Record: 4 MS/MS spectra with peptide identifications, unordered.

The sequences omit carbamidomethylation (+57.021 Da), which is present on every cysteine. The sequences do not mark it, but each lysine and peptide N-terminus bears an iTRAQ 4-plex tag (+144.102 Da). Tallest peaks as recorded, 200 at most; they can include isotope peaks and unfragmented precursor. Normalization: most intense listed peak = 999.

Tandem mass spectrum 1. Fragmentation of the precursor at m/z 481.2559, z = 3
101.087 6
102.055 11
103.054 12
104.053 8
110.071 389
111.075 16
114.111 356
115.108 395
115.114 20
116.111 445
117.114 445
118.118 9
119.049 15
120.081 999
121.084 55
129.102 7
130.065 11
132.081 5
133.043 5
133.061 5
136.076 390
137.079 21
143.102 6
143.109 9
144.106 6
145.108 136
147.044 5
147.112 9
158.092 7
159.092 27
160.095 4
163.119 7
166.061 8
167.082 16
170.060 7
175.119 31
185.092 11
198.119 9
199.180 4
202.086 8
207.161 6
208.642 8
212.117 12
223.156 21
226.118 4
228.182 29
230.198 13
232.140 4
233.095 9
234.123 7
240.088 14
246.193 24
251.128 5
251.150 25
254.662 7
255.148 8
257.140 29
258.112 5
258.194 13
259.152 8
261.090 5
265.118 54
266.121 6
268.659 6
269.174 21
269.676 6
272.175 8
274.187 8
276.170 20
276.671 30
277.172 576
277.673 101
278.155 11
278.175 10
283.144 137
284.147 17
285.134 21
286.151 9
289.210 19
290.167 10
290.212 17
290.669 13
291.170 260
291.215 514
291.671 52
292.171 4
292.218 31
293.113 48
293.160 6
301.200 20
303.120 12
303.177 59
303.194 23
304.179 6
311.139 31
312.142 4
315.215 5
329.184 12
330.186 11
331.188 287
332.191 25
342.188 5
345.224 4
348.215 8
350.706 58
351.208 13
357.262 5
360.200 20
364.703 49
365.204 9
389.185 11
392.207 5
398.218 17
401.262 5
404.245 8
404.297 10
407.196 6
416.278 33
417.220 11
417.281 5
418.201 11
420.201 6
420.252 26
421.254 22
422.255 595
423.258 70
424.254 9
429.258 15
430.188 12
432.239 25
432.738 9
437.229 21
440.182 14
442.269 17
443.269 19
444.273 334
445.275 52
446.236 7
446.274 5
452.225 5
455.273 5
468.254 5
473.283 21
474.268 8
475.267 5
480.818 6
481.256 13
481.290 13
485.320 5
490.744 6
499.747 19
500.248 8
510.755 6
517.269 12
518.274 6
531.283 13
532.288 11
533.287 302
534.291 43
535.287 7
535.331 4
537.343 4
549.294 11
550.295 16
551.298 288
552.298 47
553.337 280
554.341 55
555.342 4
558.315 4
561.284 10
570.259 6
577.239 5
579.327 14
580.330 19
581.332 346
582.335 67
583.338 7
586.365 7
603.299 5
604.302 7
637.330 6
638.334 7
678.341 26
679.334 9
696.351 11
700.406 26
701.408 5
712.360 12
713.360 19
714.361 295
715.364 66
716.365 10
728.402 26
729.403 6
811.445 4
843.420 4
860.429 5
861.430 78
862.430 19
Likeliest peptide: WLHFYEMK (almost certain, 99%)
Theoretical neutral mass: 1440.7468 Da; Share of listed intensity explained: 81%; Measured neutral mass: 1440.746 Da
Fragment annotation: y1 291.215, y2 422.255, y3 551.298, y4 714.361, y5 861.430, y6++ 499.747, b1 331.188, b2 444.273, b3 581.332, b3++ 291.170, b4 728.402, b4++ 364.703, b5++ 446.236, b6++ 510.755, y1-NH3 274.187, y2-H2O 404.245, y3-H2O 533.287, y4-H2O 696.351, y5-H2O 843.420, y6-H2O++ 490.744, b5-H2O++ 437.229, a1 303.194, a2 416.278, a3 553.337, a4 700.406, parent+++ 481.256, internal-LH-CO 223.156, internal-EM-CO 233.095, internal-LH 251.150, internal-HF-CO 257.140, internal-EM 261.090, internal-YE-CO 265.118, internal-FY-CO 283.144, internal-HF 285.134, internal-YE 293.113, internal-FY 311.139, internal-LHF 398.218, internal-FYE 440.182, internal-LHFY 561.284, internal-HFYE 577.239, Imm-E 102.055, Imm-M 104.053, Imm-H 110.071, Imm-F 120.081, Imm-Y 136.076, Imm-W 159.092, intact tag 145.108, reporter 114.111, reporter 115.108, reporter 115.114, reporter 116.111, reporter 117.114, Imm-H isotope 111.075, reporter isotope 118.118, Imm-F isotope 121.084, Imm-Y isotope 137.079, Imm-W isotope 160.095, internal-YE-CO isotope 266.121, internal-FY-CO isotope 284.147, b3++ isotope 291.671, b3++ 2nd isotope 292.171, y1 isotope 292.218, internal-FY isotope 312.142, b1 isotope 332.191, b4++ isotope 365.204, a2 isotope 417.281, y2 isotope 423.258, b2 isotope 445.275, b2 2nd isotope 446.274, y6++ isotope 500.248, y3-H2O isotope 534.291, y3 isotope 552.298, a3 isotope 554.341, a3 2nd isotope 555.342, b3 isotope 582.335, b3 2nd isotope 583.338, a4 isotope 701.408, y4 isotope 715.364, y4 2nd isotope 716.365, b4 isotope 729.403, y5 isotope 862.430

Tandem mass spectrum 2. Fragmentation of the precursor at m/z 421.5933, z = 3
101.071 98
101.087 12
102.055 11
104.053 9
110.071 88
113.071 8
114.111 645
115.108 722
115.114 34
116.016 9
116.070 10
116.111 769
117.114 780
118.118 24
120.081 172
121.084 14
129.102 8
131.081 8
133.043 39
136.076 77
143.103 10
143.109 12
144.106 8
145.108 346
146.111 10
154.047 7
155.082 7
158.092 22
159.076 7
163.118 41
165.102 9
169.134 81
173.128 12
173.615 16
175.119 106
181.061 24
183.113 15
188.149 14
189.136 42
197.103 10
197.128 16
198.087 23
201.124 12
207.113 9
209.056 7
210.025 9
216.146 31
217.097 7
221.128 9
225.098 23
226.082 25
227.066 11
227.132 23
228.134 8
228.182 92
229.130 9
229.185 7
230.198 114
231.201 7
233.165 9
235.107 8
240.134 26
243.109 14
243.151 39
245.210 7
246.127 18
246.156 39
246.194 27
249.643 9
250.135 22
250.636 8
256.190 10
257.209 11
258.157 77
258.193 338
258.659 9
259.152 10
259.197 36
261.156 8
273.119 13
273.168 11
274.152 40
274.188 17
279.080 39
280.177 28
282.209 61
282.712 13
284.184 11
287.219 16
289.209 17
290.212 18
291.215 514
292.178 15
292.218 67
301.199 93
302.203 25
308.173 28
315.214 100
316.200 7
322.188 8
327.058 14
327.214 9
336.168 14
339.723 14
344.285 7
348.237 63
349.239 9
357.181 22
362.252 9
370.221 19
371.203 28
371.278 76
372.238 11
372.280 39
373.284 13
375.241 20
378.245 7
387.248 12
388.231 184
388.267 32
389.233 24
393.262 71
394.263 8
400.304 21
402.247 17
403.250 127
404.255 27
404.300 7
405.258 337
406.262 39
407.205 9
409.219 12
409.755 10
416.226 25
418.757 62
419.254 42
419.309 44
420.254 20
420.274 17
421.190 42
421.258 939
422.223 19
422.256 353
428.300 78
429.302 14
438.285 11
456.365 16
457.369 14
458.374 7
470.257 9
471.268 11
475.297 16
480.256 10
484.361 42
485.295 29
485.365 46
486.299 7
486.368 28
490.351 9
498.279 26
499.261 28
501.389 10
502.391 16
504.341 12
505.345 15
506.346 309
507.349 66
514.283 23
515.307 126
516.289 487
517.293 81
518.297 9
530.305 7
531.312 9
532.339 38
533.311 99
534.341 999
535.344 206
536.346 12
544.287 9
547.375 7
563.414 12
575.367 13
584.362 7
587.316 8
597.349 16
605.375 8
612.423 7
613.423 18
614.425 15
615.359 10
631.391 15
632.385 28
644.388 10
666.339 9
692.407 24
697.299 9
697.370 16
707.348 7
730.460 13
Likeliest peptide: LYLPVQNK (almost certain, 98%)
Theoretical neutral mass: 1261.7638 Da; Share of listed intensity explained: 63%; Measured neutral mass: 1261.758 Da
Fragment annotation: y1 291.215, y2 405.258, y3 533.311, y4 632.385, b1 258.193, b3 534.341, b4 631.391, b5 730.460, y1-NH3 274.188, y2-H2O 387.248, y2-NH3 388.231, y3-H2O 515.307, y3-NH3 516.289, y4-NH3 615.359, b2-H2O 403.250, a1 230.198, a2 393.262, a3 506.346, internal-PV-CO 169.134, internal-PV 197.128, internal-VQ 228.134, internal-QN 243.109, Imm-Q 101.071, Imm-Y 136.076, intact tag 145.108, reporter 114.111, reporter 115.108, reporter 115.114, reporter 116.111, reporter 117.114, reporter isotope 118.118, intact tag isotope 146.111, a1 isotope 231.201, b1 isotope 259.197, y1 isotope 292.218, y2-NH3 isotope 389.233, a2 isotope 394.263, b2-H2O isotope 404.255, y2 isotope 406.262, a3 isotope 507.349, y3-NH3 isotope 517.293, y3-NH3 2nd isotope 518.297, b3 isotope 535.344, b3 2nd isotope 536.346

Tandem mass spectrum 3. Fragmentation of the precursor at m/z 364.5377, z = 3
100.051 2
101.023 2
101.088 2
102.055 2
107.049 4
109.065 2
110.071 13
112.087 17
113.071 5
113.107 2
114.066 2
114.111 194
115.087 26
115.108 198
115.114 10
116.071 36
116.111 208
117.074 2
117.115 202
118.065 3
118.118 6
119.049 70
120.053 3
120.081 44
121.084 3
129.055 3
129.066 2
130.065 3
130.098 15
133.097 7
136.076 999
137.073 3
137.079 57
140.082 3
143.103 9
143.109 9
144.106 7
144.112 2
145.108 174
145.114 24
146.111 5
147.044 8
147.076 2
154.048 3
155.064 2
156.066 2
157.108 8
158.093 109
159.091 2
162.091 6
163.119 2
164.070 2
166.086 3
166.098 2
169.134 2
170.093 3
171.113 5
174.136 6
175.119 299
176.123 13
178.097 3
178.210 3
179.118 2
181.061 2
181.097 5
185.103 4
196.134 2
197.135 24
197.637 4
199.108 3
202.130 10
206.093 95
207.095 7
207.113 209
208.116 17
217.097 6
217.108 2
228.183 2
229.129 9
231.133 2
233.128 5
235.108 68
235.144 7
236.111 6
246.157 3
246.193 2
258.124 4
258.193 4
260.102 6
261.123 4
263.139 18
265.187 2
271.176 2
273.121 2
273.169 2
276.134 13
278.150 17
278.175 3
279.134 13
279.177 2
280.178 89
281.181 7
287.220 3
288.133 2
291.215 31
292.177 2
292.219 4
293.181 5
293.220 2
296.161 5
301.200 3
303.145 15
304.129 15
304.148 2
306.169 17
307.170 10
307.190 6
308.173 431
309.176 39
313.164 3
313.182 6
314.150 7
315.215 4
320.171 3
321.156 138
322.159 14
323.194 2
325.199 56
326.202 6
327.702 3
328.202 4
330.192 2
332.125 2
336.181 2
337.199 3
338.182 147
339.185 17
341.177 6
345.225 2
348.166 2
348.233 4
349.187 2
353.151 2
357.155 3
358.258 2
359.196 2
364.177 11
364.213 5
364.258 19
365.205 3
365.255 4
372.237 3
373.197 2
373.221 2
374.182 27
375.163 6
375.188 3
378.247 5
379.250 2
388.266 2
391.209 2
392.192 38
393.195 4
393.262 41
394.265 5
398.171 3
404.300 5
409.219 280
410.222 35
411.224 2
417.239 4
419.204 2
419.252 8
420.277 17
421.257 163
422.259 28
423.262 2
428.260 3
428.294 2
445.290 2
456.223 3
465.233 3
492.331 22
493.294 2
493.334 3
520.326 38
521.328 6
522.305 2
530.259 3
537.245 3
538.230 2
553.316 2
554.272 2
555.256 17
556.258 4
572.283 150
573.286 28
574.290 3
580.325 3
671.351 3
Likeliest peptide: YIVYAYR (almost certain, 99%)
Theoretical neutral mass: 1090.5933 Da; Share of listed intensity explained: 82%; Measured neutral mass: 1090.591 Da
Fragment annotation: y1 175.119, y2 338.182, y3 409.219, y4 572.283, y5 671.351, y5++ 336.181, b1 308.173, b2 421.257, b3 520.326, y1-H2O 157.108, y1-NH3 158.093, y2-H2O 320.171, y2-NH3 321.156, y3-H2O 391.209, y3-NH3 392.192, y4-H2O 554.272, y4-NH3 555.256, a1 280.178, a2 393.262, a3 492.331, internal-YA-CO 207.113, internal-YA 235.108, internal-VY-CO 235.144, internal-VY 263.139, internal-YAY 398.171, Imm-R-NH3 112.087, Imm-Y 136.076, intact tag 145.108, reporter 114.111, reporter 115.108, reporter 115.114, reporter 116.111, reporter 117.115, reporter isotope 118.118, Imm-Y isotope 137.079, intact tag isotope 146.111, y1 isotope 176.123, internal-YA-CO isotope 208.116, internal-YA isotope 236.111, a1 isotope 281.181, b1 isotope 309.176, y2-NH3 isotope 322.159, y2 isotope 339.185, y3-NH3 isotope 393.195, a2 isotope 394.265, y3 isotope 410.222, y3 2nd isotope 411.224, b2 isotope 422.259, b2 2nd isotope 423.262, a3 isotope 493.334, b3 isotope 521.328, y4-NH3 isotope 556.258, y4 isotope 573.286, y4 2nd isotope 574.290

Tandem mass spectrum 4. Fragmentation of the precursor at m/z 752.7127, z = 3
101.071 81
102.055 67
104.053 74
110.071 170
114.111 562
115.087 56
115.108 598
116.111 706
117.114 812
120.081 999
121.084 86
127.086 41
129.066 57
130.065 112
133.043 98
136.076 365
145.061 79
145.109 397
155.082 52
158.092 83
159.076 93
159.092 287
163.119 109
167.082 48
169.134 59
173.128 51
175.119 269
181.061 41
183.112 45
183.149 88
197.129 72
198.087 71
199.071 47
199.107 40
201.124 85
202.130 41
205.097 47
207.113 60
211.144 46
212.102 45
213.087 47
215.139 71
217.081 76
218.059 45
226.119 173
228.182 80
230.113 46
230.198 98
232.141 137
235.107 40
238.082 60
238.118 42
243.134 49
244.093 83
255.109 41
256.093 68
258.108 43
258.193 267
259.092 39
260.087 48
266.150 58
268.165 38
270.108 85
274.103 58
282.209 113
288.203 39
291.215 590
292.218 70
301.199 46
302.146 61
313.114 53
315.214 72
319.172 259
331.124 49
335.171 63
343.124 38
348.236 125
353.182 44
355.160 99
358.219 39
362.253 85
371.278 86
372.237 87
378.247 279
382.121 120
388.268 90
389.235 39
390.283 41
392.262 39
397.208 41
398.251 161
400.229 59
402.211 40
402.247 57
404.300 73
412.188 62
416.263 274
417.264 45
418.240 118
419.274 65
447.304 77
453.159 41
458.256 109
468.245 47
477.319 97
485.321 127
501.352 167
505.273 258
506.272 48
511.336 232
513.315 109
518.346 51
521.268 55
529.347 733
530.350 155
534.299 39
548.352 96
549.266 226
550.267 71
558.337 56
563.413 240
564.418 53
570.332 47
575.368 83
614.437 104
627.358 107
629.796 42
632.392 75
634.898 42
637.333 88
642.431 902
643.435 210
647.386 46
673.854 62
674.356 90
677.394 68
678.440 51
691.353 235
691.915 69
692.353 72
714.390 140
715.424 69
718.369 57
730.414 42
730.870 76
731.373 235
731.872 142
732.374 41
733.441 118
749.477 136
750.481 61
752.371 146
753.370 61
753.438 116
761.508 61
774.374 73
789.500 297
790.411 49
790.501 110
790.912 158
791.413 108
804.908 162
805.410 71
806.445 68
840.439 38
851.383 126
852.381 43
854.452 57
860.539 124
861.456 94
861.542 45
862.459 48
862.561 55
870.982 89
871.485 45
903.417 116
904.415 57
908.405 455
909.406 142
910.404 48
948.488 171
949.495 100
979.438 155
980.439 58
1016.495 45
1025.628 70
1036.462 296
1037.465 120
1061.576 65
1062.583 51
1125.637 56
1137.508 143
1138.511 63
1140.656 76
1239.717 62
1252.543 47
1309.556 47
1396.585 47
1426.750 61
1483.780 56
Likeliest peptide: GLTLLFASGDTGAGCWSVSGR (almost certain, 99%)
Theoretical neutral mass: 2255.1127 Da; Share of listed intensity explained: 53%; Measured neutral mass: 2255.116 Da
Fragment annotation: y1 175.119, y2 232.141, y3 319.172, y4 418.240, y5 505.273, y6 691.353, y7 851.383, y8 908.405, y9 979.438, y10 1036.462, y11 1137.508, y12 1252.543, y13 1309.556, y14 1396.585, b1 202.130, b2 315.214, b3 416.263, b4 529.347, b5 642.431, b6 789.500, b7 860.539, y1-NH3 158.092, y3-NH3 302.146, y4-H2O 400.229, b3-H2O 398.251, b4-H2O 511.336, a3 388.268, a4 501.352, a5 614.437, a6 761.508, internal-GA-CO 101.071, internal-GA 129.066, internal-SG 145.061, internal-AS 159.076, internal-LT-H2O 197.129, internal-DT-H2O 199.071, internal-TGA-H2O 212.102, internal-LT 215.139, internal-DT 217.081, internal-GC 218.059, internal-TGA 230.113, internal-GDT-H2O 256.093, internal-SGD 260.087, internal-GDT 274.103, internal-ASGD 331.124, Imm-F 120.081, Imm-C(cam) 133.043, Imm-W 159.092, intact tag 145.109, reporter 114.111, reporter 115.108, reporter 116.111, reporter 117.114, Imm-F isotope 121.084, b3 isotope 417.264, y5 isotope 506.272, b4 isotope 530.350, b5 isotope 643.435, y6 isotope 692.353, b6 isotope 790.501, y7 isotope 852.381, b7 isotope 861.542, y8 isotope 909.406, y8 2nd isotope 910.404, y9 isotope 980.439, y10 isotope 1037.465, y11 isotope 1138.511

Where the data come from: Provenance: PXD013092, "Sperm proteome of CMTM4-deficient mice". Sample species: Mus musculus. Experimental condition: material: sperm; itraq mix: Cmtm4 knockout and wild type. The protease here was trypsin. The data come from Q Exactive.